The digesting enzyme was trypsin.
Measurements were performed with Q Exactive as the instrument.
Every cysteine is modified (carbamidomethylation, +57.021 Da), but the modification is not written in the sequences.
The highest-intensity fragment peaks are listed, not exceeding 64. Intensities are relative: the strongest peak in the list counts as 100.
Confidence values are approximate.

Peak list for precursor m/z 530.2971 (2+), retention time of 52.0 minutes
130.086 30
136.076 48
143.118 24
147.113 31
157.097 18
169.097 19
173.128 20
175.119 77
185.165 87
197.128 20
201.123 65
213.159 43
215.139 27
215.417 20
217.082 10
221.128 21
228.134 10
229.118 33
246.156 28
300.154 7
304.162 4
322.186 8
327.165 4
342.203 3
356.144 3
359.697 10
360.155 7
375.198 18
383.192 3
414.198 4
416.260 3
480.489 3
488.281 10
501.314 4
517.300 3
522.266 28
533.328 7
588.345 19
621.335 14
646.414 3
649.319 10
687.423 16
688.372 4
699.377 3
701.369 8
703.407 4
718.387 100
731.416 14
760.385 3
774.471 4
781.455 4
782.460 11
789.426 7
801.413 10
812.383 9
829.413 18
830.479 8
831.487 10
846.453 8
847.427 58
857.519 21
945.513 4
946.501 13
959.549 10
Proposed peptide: LVEPVFEAR (0.99)
Chemical formula: C49H78N12O14; Calculated mass: 1058.5760 Da; Precursor error: +3.4 ppm; Bonds covered: 8 of 8; Residues the ladder does not order: none
Peaks accounted for:
y1	175.119
y2	246.156
y3	375.198
y4	522.266
y5	621.335
y6	718.387
y6^2	359.697
y7	847.427
y8	946.501
b2	213.159
b3	342.203
y7-H2O	829.413
a2	185.165
int PV	197.128
int VE-CO	201.123
int VE	229.118